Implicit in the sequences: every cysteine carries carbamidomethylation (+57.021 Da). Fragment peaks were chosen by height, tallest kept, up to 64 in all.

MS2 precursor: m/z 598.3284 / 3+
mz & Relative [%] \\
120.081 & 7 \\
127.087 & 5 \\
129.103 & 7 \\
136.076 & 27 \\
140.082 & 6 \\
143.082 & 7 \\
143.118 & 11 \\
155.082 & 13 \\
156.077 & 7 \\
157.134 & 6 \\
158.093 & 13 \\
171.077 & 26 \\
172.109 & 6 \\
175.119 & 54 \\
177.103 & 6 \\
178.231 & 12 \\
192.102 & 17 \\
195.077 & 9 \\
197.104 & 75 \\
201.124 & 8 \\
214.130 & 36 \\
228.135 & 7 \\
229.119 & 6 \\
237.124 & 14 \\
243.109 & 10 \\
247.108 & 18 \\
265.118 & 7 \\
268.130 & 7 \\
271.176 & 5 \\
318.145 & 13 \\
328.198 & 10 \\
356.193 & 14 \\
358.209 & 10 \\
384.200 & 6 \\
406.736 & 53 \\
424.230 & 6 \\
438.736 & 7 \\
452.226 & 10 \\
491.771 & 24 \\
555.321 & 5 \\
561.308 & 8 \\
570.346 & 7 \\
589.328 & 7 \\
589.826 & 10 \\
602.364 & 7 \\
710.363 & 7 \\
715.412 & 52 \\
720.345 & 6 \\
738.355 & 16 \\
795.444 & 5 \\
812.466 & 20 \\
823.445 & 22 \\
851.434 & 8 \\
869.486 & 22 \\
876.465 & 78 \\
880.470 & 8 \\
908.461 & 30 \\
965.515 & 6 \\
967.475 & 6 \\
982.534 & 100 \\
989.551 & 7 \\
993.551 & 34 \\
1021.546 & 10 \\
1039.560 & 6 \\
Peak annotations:
* 555.32 = y5
* 876.47 = y8
* 438.74 = y8 2+
* 989.55 = y9
* 265.12 = b2
* 247.11 = b2-H2O
* 318.15 = b3-H2O
* 237.12 = a2
* 136.08 = immonium Y
Match: YTAILNQIPSHSSSIR[Label:13C(6)] (prob. 65%) / none of these (prob. 35%)
Precursor neutral mass: 1791.963 Da

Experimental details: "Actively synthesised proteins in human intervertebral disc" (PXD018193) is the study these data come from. Material from Homo sapiens was analysed. Protein cleavage by trypsin. Precursors were fragmented using HCD; instrument: Orbitrap Fusion Lumos.